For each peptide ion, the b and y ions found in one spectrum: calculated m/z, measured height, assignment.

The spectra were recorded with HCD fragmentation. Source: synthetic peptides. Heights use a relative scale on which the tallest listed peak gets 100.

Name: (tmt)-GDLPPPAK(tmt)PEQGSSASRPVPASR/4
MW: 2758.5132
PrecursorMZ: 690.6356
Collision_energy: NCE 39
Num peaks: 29
175.119 25 y1
287.192 5 b1
402.219 86 b2
430.241 14 y4
514.286 5 y10^2+
515.303 100 b3
586.313 4 y12^2+
612.355 12 b4
617.882 48 b8^2+
626.362 40 y6
628.348 5 y16^3+
650.342 13 y13^2+
684.378 11 y18^3+
712.060 10 b17^3+
714.863 6 y14^2+
716.729 28 y19^3+
730.929 4 b10^2+
749.080 45 y20^3+
763.390 62 y15^2+
786.775 5 y21^3+
833.464 4 b21^3+
862.474 11 b22^3+
877.498 4 b7
942.018 5 y16^2+
977.537 5 y17^2+
1026.063 19 y18^2+
1074.590 13 y19^2+
1114.596 5 y11
1123.116 5 y20^2+

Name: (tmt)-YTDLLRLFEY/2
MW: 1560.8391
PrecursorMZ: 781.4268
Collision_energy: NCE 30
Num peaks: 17
182.081 5 y1
311.124 5 y2
393.234 27 b1
458.192 3 y3
494.281 8 b2
496.292 41 b6^2+
552.834 9 b7^2+
609.308 100 b3
626.369 21 b8^2+
690.890 94 b9^2+
722.392 24 b4
727.377 6 y5
835.476 11 b5
840.461 3 y6
953.545 50 y7
1068.572 5 y8
1169.620 15 y9

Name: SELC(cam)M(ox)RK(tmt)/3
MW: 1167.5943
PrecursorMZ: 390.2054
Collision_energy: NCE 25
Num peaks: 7
217.082 23 b2
266.692 2 y2^2+
340.210 5 y3^2+
376.276 3 y1
420.225 30 y4^2+
476.767 100 y5^2+
541.288 17 y6^2+

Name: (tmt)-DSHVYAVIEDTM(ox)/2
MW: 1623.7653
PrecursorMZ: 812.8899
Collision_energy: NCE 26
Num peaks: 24
166.053 28 y1
267.101 48 y2
345.197 5 b1
382.128 21 y3
432.229 2 b2
451.732 82 b6^2+
501.266 100 b7^2+
511.170 25 y4
557.808 28 b8^2+
569.288 13 b3
622.330 39 b9^2+
624.255 33 y5
668.357 36 b4
679.843 59 b10^2+
723.323 8 y6
730.367 48 b11^2+
794.360 5 y7
831.420 25 b5
902.457 31 b6
957.423 5 y8
1001.525 52 b7
1114.609 36 b8
1243.652 13 b9
1358.679 10 b10

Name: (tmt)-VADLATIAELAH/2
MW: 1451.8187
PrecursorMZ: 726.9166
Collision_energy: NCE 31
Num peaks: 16
156.077 100 y1
227.114 42 y2
329.239 6 b1
340.198 11 y3
400.276 3 b2
469.241 4 y4
515.303 13 b3
540.278 4 y5
628.387 5 b4
699.424 9 b5
800.472 14 b6
913.556 8 b7
984.593 7 b8
1113.635 15 b9
1226.719 7 b10
1297.756 8 b11

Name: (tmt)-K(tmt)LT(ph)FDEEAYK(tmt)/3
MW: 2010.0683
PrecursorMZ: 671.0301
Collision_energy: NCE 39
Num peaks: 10
294.218 37 b1^2+
350.760 19 b2^2+
376.276 100 y1
539.339 49 y2
587.428 16 b1
610.376 44 y3
739.419 21 y4
868.461 27 y5
983.488 10 y6
1130.557 11 y7

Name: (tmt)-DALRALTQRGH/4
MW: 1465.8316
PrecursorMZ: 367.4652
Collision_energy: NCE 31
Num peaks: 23
156.077 42 y1
185.103 5 y3^2+
213.098 20 y2
249.133 5 y4^2+
299.656 20 y5^2+
343.213 53 b4^2+
345.197 96 b1
369.199 22 y3
374.888 100 y10^3+
378.732 62 b5^2+
391.717 15 y7^2+
416.234 69 b2
418.921 54 b9^3+
435.274 65 b6^2+
437.928 42 b10^3+
469.768 8 y8^2+
485.798 19 b7^2+
497.258 17 y4
526.310 10 y9^2+
529.318 19 b3
549.827 10 b8^2+
561.828 24 y10^2+
598.306 19 y5